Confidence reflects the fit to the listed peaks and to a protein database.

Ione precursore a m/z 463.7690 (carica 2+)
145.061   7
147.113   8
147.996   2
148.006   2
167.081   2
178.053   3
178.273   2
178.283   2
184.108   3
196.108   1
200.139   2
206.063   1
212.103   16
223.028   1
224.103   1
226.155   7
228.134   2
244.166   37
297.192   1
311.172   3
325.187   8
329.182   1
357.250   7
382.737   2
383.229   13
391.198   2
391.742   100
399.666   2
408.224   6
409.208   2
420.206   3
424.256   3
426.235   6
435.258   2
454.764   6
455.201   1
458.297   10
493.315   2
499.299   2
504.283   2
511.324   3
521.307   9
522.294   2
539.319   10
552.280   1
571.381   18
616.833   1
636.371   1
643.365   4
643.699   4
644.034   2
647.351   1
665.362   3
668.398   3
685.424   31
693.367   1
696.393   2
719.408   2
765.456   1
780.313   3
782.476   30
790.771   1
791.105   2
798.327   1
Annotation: b2+ 145.06, y1+ 147.11, int(PN-CO) 184.11, int(NL-CO) 200.14, int(PN) 212.10, b3-H2O+ 224.10, y2-H2O+ 226.16, int(NL) 228.13, y2+ 244.17, int(NLT-H2O) 311.17, int(PNL) 325.19, int(NLT) 329.18, y3+ 357.25, y7-H2O++ 382.74, y7-NH3++ 383.23, y7++ 391.74, int(PNLT) 426.24, y8++ 435.26, precursor-H2O++ 454.76, y4+ 458.30, int(PNLTL) 539.32, b6-H2O+ 552.28, y5+ 571.38, int(PNLTLP) 636.37, b7-H2O+ 665.36, y6-NH3+ 668.40, y6+ 685.42, y7-NH3+ 765.46, y7+ 782.48
First choice: GSPNLTLPK
Match confidence: almost certain, 99%
Other candidates: none close
Calculated monoisotopic mass: 925.5233 Da; Precursor error: +0.2 ppm; Matched intensity: 81%; Cleavages seen: 8 of 8; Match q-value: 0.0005; Protein: Tyrosine-protein phosphatase non-receptor type 13 (PTPN13, Q12923); Residues: 2031-2039; Taxon: Homo sapiens

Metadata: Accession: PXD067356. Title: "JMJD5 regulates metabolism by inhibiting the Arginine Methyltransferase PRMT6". Species in the dataset: Homo sapiens and Mus musculus. The protease used was trypsin. The measurements used Orbitrap Fusion Lumos as the mass spectrometer and HCD for fragmentation.